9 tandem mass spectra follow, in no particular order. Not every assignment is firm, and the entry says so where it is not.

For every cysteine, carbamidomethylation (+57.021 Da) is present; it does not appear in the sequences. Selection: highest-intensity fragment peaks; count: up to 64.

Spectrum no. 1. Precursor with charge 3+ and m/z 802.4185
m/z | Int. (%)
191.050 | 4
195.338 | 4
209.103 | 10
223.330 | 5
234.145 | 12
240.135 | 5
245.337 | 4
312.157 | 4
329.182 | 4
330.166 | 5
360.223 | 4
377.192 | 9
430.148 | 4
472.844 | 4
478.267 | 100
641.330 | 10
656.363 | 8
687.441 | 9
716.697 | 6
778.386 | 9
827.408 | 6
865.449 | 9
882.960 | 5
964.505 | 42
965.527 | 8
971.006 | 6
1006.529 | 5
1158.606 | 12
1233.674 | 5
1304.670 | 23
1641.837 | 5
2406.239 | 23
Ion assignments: int HA at 209.103, y2 at 234.145, b2-H2O at 240.135, y5-H2O++ at 312.157, b3-H2O at 377.192, y4 at 478.267, y5 at 641.330, y6 at 778.386, b9 at 865.449, b17++ at 882.960, b10 at 964.505, b12 at 1158.606, y11 at 1304.670
Interpretation: KEHAGTAGLVHGLNIEHYPFSK 90%
Elemental formula: C109H165N31O31
Bond coverage: 8 of 21
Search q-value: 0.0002

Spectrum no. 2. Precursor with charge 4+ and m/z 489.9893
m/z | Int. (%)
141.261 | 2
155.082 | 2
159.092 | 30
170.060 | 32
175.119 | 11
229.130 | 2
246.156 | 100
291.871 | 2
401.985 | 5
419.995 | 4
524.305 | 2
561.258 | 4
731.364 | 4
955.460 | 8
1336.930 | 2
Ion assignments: imm(W) at 159.092, y1 at 175.119, y4 at 561.258, y6 at 731.364, y8 at 955.460
Interpretation: WPGTYLFHSHGLQEER 90%
Elemental formula: C90H125N25O25
Bond coverage: 4 of 15
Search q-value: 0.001

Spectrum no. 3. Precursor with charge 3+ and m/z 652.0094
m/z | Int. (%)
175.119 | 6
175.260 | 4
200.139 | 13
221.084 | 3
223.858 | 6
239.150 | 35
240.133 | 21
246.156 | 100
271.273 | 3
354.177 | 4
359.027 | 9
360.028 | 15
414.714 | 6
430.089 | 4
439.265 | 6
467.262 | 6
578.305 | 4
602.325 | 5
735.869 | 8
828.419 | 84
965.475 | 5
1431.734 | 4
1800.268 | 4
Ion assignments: y1 at 175.119, b2-H2O at 239.150, b2-NH3 at 240.133, y2 at 246.156, b3-NH3 at 354.177, y8++ at 414.714, b4-NH3 at 467.262, y6 at 602.325, y14++ at 735.869, y8 at 828.419, y9 at 965.475
Interpretation: QKNIIGTSFHPELAGDAR 90%
Elemental formula: C85H136N26O27
Bond coverage: 6 of 17
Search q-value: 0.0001

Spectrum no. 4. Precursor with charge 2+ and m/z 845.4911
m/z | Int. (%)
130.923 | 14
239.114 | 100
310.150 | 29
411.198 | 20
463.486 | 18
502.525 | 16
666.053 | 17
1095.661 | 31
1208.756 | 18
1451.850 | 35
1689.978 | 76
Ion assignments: b2 at 239.114, b3 at 310.150, b4 at 411.198, y10 at 1095.661, y11 at 1208.756, precursor at 1689.978
Interpretation: THATAIQIGRPANIVK 90%
Elemental formula: C74H128N24O21
Bond coverage: 5 of 15
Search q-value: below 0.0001

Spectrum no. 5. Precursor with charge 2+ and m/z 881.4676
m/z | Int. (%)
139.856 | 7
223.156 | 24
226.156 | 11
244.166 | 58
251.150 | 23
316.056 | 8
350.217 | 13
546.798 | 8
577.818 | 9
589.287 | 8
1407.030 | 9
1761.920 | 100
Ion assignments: a2 at 223.156, y2-H2O at 226.156, y2 at 244.166, b2 at 251.150, b3 at 350.217, precursor at 1761.920
Interpretation: HLVEFHQVEGVATAPK 60%

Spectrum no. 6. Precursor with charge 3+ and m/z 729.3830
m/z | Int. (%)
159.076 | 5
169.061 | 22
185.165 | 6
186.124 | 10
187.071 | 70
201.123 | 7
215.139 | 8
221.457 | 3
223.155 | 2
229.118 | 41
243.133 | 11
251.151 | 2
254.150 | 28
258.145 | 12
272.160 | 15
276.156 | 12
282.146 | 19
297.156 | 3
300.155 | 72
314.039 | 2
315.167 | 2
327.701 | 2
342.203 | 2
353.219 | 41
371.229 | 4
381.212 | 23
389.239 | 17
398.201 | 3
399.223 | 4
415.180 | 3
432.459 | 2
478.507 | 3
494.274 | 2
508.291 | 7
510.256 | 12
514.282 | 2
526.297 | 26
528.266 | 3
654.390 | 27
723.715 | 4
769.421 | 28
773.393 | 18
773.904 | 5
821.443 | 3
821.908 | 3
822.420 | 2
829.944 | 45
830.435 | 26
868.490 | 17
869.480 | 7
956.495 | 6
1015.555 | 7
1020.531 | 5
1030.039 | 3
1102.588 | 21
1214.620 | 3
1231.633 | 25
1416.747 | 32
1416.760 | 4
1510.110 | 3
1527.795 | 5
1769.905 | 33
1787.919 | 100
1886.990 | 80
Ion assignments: a2 at 159.076, b2-H2O at 169.061, int GK at 186.124, b2 at 187.071, int VE-CO at 201.123, int EL-CO at 215.139, int HL-CO at 223.155, int VE at 229.118, int EL at 243.133, int HL at 251.151, y2-H2O at 258.145, a3 at 272.160, y2 at 276.156, b3-H2O at 282.146, int EGK-H2O at 297.156, b3 at 300.155, int EGK at 315.167, y5++ at 327.701, int IVE at 342.203, y3-H2O at 371.229, b4-H2O at 381.212, y3 at 389.239, b4 at 399.223, int DKHL at 494.274, y4-H2O at 508.291, b5-H2O at 510.256, y4 at 526.297, b5 at 528.266, y5 at 654.390, precursor-NH3+++ at 723.715, y6 at 769.421, y13++ at 773.393, b15-NH3++ at 822.420, y14++ at 829.944, y7 at 868.490, y8 at 1015.555, y9 at 1102.588, y10 at 1231.633, y12 at 1416.747, y13-H2O at 1527.795, y15-H2O at 1769.905, y15 at 1787.919, y16 at 1886.990
Interpretation: EGIVELEGKESFVDKHLEK 99%
Elemental formula: C97H156N24O33
Bond coverage: 15 of 18
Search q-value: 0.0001

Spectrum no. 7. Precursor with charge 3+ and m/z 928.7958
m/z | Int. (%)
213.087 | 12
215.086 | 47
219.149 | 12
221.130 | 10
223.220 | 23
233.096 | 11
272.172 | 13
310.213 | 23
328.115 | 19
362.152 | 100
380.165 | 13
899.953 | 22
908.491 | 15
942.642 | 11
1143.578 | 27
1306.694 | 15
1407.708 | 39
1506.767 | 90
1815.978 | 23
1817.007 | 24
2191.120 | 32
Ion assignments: int DP at 213.087, b2-H2O at 215.086, b2 at 233.096, y2 at 272.172, int PIV at 310.213, int DPD at 328.115, b3-H2O at 362.152, b3 at 380.165, y16++ at 908.491, y12 at 1407.708, y13 at 1506.767, y16 at 1815.978, y19 at 2191.120
Interpretation: MTFVDPDYPIVVTYYGQSHSVLPR 90%
Elemental formula: C129H190N30O37S
Bond coverage: 7 of 23
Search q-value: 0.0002

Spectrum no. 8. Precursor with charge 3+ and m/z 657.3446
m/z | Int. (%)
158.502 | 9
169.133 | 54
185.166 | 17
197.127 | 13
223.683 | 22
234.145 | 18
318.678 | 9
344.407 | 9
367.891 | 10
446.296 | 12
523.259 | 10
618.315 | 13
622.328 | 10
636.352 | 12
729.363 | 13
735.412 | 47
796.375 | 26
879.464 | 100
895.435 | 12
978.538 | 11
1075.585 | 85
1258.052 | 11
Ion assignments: int PV-CO at 169.133, int PV at 197.127, y2 at 234.145, b6++ at 318.678, y4 at 446.296, b5 at 523.259, y11++ at 618.315, b6 at 636.352, b7 at 735.412, y8 at 879.464, b8 at 895.435, y9 at 978.538, y10 at 1075.585
Interpretation: HKGAEIVCPVNTSMVLSK 90%
Elemental formula: C84H144N24O26S2
Bond coverage: 8 of 17
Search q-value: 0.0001

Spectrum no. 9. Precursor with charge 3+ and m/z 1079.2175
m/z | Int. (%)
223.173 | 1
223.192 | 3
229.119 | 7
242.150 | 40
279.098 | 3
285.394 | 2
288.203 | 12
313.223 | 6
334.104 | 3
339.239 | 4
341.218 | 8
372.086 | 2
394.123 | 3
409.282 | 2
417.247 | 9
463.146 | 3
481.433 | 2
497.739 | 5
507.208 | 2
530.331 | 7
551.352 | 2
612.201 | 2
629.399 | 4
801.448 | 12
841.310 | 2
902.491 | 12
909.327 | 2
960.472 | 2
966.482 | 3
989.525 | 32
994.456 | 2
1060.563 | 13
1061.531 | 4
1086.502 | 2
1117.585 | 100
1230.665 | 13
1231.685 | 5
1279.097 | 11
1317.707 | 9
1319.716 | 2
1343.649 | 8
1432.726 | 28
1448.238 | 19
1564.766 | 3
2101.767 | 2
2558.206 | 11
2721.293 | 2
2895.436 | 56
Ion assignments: b3 at 242.150, a4 at 313.223, int PLK at 339.239, b4 at 341.218, y8++ at 497.739, b6 at 551.352, y8 at 994.456, y22++ at 1279.097, y25++ at 1448.238, y25 at 2895.436
Interpretation: AGLVPLKSDANYFLIQLPEGDNSAEFRDR 60%

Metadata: The biological material was derived from Nitrososphaera viennensis EN76. Protease for the digest: trypsin. Instrument of acquisition: Q Exactive Plus. The peak lists were processed by MaxQuant, which moves fragments of known charge to their 1+ m/z.